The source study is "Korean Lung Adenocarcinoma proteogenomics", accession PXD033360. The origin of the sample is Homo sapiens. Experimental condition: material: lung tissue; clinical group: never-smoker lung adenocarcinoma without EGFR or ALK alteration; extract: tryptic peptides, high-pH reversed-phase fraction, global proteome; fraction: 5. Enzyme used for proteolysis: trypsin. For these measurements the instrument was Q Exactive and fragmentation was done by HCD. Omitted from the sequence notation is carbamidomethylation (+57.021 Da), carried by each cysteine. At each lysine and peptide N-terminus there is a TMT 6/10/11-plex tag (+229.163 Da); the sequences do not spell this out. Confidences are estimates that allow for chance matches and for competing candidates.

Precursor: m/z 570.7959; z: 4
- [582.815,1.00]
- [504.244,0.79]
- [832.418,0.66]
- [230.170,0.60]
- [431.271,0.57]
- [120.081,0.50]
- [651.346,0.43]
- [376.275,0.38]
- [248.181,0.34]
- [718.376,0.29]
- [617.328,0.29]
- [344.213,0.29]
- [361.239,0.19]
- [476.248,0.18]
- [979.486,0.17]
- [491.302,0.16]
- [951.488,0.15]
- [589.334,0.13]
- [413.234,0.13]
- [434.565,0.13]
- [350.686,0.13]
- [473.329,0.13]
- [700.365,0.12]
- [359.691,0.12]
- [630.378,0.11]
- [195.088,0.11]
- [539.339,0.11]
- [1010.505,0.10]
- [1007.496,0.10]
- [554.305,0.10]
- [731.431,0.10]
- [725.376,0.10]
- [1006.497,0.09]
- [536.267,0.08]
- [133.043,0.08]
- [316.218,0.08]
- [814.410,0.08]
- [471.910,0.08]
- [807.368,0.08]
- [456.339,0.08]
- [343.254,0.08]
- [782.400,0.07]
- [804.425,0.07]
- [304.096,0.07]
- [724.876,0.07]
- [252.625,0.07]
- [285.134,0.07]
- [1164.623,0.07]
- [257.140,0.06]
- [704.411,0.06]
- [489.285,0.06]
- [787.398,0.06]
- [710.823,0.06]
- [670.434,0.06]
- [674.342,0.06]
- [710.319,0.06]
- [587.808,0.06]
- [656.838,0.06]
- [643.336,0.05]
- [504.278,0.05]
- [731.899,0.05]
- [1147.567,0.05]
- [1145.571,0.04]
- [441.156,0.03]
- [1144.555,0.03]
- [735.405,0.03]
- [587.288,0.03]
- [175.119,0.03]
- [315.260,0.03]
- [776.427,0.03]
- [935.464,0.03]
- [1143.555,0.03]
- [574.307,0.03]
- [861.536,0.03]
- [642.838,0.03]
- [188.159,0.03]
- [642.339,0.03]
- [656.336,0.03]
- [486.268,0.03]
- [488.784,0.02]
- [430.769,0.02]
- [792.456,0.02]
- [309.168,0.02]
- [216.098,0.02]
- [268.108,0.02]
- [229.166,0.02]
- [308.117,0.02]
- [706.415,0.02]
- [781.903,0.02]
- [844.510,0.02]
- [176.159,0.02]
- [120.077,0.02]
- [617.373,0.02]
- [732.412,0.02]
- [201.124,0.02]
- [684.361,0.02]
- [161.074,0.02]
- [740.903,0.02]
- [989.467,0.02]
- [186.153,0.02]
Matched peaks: 376.275: y1, 491.302: y2, 861.536: y5, 431.271: y5++, 488.784: y6++, 554.305: y7++, 1164.623: y8, 582.815: y8++, 651.346: y9++, 434.565: y9+++, 724.876: y10++, 781.903: y11++, 344.213: b1, 504.244: b2, 617.328: b3, 718.376: b4, 832.418: b5, 979.486: b6, 587.288: b8++, 710.319: b10++, 630.378: y3-NH3, 731.431: y4-NH3, 844.510: y5-NH3, 574.307: y8-NH3++, 642.339: y9-H2O++, 642.838: y9-NH3++, 700.365: b4-H2O, 814.410: b5-H2O, 316.218: a1, 476.248: a2, 589.334: a3, 804.425: a5, 951.488: a6, 195.088: internal-HG, 216.098: internal-TN, 257.140: internal-FH-CO, 285.134: internal-FH, 304.096: internal-GMD, 441.156: internal-HGMD, 486.268: internal-DLTR, 120.081: imm(F), 133.043: imm(C(cam)), 230.170: intact tag, 710.823: b10++ isotope, 725.376: y10++ isotope
Top hit: NCLTNFHGMDLTRDK
How sure: 0.99
Formula: C91[13C]8H160N26[15N]2O29S2 | Precursor mass error: -0.5 ppm | Bonds covered: 12 of 14 | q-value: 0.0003 | Source protein: Small ribosomal subunit protein eS1 (RPS3A, P61247) | Residues: 95-109 | Neutral mass: 2279.154 Da | Residues the ladder does not order: L11-R13